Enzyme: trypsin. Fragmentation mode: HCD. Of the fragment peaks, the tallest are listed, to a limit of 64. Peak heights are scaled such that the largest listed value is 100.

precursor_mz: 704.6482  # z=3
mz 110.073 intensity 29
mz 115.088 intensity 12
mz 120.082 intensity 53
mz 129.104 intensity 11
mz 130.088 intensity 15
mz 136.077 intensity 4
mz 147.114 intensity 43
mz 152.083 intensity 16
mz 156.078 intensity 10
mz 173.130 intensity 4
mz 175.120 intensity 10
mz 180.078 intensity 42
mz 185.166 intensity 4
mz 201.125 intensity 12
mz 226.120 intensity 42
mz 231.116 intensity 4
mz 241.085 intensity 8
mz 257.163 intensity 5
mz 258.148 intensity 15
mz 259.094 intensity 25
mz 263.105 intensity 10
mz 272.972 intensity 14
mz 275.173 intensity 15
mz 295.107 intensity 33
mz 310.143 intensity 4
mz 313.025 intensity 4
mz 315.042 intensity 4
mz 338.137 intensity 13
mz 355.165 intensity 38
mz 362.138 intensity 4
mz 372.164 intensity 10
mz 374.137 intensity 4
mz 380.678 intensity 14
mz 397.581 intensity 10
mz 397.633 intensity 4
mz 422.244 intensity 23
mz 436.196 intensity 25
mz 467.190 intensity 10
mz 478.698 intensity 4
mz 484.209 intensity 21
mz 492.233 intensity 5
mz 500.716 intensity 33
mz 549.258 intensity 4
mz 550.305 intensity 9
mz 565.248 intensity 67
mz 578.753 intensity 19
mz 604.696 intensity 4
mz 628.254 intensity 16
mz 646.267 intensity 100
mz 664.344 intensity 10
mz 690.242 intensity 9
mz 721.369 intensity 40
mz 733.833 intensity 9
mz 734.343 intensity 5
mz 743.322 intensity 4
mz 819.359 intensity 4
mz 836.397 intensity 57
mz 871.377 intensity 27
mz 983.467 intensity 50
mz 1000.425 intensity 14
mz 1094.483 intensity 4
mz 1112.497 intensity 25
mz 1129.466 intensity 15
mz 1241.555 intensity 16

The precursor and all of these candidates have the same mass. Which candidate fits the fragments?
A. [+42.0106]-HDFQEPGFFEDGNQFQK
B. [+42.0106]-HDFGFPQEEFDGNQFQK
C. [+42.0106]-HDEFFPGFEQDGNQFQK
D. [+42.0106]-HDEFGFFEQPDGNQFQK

Which one? B, [+42.0106]-HDFGFPQEEFDGNQFQK.

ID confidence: secure
Fragment ions:
110.073,imm(H)
120.082,imm(F)
129.104,y(1)-H2O
130.088,y(1)-NH3
147.114,y(1)
152.083,a(1)
180.078,b(1)
226.120,int. PQ
241.085,int. EE-H2O
257.163,y(2)-H2O
258.148,y(2)-NH3
259.094,int. EE
263.105,int. DF
275.173,y(2)
295.107,b(2)
355.165,int. PQE
372.164,b(6)++
422.244,y(3)
436.196,b(7)++
484.209,int. PQEE
492.233,y(8)++
500.716,b(8)++
550.305,y(4)
628.254,b(5)-H2O
646.267,b(5)
664.344,y(5)
721.369,y(6)
733.833,y(12)++
743.322,b(6)
836.397,y(7)
871.377,b(7)
983.467,y(8)
1000.425,b(8)
1129.466,b(9)
1241.555,y(10)